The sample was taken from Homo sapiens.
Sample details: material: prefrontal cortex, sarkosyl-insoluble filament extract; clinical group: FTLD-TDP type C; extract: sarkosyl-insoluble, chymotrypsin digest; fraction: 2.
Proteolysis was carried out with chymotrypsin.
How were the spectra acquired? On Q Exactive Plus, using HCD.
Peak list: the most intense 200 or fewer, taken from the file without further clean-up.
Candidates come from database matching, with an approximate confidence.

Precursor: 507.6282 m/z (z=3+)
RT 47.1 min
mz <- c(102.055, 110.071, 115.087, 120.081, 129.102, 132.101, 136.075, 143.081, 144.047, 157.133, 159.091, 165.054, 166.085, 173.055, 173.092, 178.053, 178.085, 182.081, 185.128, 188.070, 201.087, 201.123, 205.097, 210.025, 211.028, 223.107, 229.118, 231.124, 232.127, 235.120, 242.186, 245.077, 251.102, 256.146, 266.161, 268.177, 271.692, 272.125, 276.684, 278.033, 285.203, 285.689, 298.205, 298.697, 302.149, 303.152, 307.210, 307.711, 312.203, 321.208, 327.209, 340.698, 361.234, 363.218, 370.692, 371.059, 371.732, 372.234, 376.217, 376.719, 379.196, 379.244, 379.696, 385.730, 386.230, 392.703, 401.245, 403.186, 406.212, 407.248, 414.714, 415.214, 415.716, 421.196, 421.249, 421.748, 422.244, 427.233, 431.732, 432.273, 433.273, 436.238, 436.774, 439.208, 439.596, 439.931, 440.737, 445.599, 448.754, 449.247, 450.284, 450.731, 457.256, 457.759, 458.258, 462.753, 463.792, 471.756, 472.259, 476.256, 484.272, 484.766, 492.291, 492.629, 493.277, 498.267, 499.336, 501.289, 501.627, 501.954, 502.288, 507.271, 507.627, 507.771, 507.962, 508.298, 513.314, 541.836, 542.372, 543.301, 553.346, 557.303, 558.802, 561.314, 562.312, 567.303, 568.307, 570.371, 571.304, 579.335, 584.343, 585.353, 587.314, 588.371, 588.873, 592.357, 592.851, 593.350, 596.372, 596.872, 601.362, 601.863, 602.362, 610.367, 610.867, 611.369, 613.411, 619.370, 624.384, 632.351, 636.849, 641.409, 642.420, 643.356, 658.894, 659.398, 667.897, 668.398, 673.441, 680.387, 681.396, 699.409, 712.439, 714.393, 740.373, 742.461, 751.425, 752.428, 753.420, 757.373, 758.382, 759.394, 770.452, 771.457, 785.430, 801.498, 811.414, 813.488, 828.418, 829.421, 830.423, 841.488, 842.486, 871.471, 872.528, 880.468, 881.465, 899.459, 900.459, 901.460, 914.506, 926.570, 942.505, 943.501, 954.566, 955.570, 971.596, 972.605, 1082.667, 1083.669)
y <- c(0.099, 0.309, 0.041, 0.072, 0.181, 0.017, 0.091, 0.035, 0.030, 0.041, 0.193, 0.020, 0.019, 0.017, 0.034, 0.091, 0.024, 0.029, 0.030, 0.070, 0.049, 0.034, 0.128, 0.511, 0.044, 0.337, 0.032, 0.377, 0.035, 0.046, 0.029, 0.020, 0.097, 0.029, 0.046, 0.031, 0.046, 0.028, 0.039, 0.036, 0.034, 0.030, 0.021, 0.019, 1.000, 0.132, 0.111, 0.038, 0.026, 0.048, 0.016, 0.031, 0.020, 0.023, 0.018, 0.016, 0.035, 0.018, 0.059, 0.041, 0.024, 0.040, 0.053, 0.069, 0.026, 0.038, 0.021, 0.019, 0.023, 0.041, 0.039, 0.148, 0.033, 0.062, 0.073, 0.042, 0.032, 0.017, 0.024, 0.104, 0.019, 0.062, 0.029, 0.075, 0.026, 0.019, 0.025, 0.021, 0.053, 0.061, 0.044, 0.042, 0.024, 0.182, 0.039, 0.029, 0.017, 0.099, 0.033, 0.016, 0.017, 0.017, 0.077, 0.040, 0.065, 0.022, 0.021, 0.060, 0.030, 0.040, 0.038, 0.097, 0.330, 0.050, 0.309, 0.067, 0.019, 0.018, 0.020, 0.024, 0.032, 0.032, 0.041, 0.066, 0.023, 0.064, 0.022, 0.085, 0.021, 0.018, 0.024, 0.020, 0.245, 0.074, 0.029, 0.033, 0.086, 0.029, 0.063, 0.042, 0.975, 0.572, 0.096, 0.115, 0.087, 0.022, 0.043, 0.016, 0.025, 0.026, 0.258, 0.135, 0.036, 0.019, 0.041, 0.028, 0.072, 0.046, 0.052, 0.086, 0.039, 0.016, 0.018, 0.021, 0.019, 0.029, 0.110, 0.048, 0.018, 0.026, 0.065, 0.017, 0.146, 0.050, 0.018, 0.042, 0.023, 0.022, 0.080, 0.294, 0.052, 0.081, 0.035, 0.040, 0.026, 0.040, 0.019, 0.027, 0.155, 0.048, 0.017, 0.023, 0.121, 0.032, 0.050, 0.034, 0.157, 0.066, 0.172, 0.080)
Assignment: KRITAAEALKHPW (confidence 99%)
Formula: C70H113N21O17 | Bond coverage: 10 of 12 | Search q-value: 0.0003 | Protein match: Calcium/calmodulin-dependent protein kinase type II subunit alpha (CAMK2A, Q9UQM7) | Residues: 258-270 | Protein's organism: Homo sapiens | Termini: one end was not made by the enzyme | Stretches of unproven order: K1-R2, I3-T4
Peak labels:
| m/z | ion |
|---|---|
| 102.055 | imm. E |
| 110.071 | imm. H |
| 115.087 | int AA-CO |
| 143.081 | int AA |
| 157.133 | int AL-CO |
| 159.091 | imm. W |
| 173.092 | int TA |
| 185.128 | int AL |
| 201.087 | int AE |
| 205.097 | y1 |
| 235.120 | int HP |
| 242.186 | int LK |
| 266.161 | int KH |
| 268.177 | b2-NH3 |
| 272.125 | int AAE |
| 276.684 | b5-H2O²⁺ |
| 285.203 | b2 |
| 285.689 | b5²⁺ |
| 302.149 | y2 |
| 303.152 | y2 13C |
| 312.203 | b6-H2O²⁺ |
| 321.208 | b6²⁺ |
| 340.698 | y5²⁺ |
| 376.217 | y6²⁺ |
| 376.719 | y6²⁺ 13C |
| 379.244 | int LKH |
| 385.730 | b7²⁺ |
| 386.230 | b7²⁺ 13C |
| 421.196 | y3-H2O |
| 421.249 | b8²⁺ |
| 421.748 | b8²⁺ 13C |
| 431.732 | y7-H2O²⁺ |
| 439.208 | y3 |
| 440.737 | y7²⁺ |
| 450.284 | int ALKH |
| 476.256 | y8²⁺ |
| 499.336 | b4 |
| 501.954 | precursor-NH3³⁺ |
| 502.288 | precursor-NH3³⁺ 13C |
| 507.627 | precursor³⁺ |
| 507.962 | precursor³⁺ 13C |
| 508.298 | precursor³⁺ 13C2 |
| 541.836 | b10²⁺ |
| 553.346 | b5-NH3 |
| 567.303 | y4 |
| 568.307 | y4 13C |
| 570.371 | b5 |
| 601.362 | b11-H2O²⁺ |
| 601.863 | b11-H2O²⁺ 13C |
| 602.362 | b11-H2O²⁺ 13C2 |
| 610.367 | b11²⁺ |
| 610.867 | b11²⁺ 13C |
| 611.369 | b11²⁺ 13C2 |
| 613.411 | a6 |
| 624.384 | b6-NH3 |
| 641.409 | b6 |
| 658.894 | b12²⁺ |
| 659.398 | b12²⁺ 13C |
| 680.387 | y5 |
| 681.396 | y5 13C |
| 742.461 | a7 |
| 751.425 | y6 |
| 752.428 | y6 13C |
| 753.420 | b7-NH3 |
| 770.452 | b7 |
| 771.457 | b7 13C |
| 813.488 | a8 |
| 841.488 | b8 |
| 842.486 | b8 13C |
| 880.468 | y7 |
| 881.465 | y7 13C |
| 954.566 | b9 |
| 955.570 | b9 13C |
| 1082.667 | b10 |
| 1083.669 | b10 13C |